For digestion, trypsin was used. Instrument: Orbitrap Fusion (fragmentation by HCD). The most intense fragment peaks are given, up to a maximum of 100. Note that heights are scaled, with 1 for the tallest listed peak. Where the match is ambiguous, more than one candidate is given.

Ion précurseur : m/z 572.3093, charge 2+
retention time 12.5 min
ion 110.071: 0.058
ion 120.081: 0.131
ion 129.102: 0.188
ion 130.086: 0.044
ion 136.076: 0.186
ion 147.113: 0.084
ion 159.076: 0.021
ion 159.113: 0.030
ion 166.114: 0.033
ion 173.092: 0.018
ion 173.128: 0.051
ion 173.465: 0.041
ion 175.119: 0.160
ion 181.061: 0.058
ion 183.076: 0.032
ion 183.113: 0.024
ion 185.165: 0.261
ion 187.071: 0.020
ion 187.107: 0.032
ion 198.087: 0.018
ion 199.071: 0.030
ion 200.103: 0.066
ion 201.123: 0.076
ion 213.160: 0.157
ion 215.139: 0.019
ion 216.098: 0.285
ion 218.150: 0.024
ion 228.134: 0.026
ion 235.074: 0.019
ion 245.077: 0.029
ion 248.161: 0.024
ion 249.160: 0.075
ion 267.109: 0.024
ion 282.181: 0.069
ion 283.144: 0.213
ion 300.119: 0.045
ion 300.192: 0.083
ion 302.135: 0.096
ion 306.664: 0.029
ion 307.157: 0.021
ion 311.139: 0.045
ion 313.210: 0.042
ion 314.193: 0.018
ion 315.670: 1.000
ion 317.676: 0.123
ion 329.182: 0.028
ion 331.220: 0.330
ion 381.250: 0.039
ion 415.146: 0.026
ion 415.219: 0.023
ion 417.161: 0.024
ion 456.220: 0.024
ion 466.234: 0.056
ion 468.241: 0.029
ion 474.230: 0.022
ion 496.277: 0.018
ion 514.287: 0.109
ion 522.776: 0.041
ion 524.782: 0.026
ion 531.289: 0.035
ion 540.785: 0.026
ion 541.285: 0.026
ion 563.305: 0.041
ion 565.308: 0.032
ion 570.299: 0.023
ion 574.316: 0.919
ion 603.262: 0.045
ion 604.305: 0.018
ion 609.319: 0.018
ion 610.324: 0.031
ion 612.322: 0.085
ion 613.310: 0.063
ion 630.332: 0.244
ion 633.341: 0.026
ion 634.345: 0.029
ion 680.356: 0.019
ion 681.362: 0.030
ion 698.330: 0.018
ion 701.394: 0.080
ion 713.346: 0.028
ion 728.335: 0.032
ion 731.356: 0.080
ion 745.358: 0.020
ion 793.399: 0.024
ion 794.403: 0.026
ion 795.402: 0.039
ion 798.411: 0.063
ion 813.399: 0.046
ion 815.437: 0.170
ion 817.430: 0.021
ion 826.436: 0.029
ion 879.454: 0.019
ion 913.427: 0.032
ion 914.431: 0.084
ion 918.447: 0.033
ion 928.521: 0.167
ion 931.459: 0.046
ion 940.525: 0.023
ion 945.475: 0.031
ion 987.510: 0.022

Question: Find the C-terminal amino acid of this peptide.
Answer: Arginine [R].

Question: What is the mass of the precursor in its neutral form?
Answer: 1142.604 Da [(m/z − 1.00728) × 2].

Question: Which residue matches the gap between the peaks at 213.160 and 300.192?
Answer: Observed 87.032, residue mass 87.032, matched to serine (S).

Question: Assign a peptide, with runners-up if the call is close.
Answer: VLSVDPSDRR
Probability: 0.99

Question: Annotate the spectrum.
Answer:
159.113: internal SV-CO
173.128: internal LS-CO
175.119: y1
183.113: internal LS-H2O
185.165: a2
187.107: internal SV
201.123: internal LS
213.160: b2
282.181: b3-H2O
300.119: internal DPS
300.192: b3
302.135: internal SVD
306.664: y5-H2O++
307.157: y5-NH3++
313.210: y2-H2O
314.193: y2-NH3
315.670: y5++
331.220: y2
381.250: b4-H2O
415.146: internal DPSD
415.219: internal LSVD
456.220: internal PSDR
466.234: y8++
496.277: b5-H2O
514.287: b5
522.776: y9++
563.305: p-H2O++
612.322: y5-H2O
613.310: y5-NH3
630.332: y5
680.356: b7-H2O
728.335: y6-NH3
745.358: y6
813.399: b8
914.431: y8-NH3
931.459: y8

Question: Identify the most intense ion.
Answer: The signal at m/z 315.670 is annotated y5++: the last 5 residues (PSDRR), charge 2+.

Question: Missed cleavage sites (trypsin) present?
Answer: Missed sites: 1, after R9.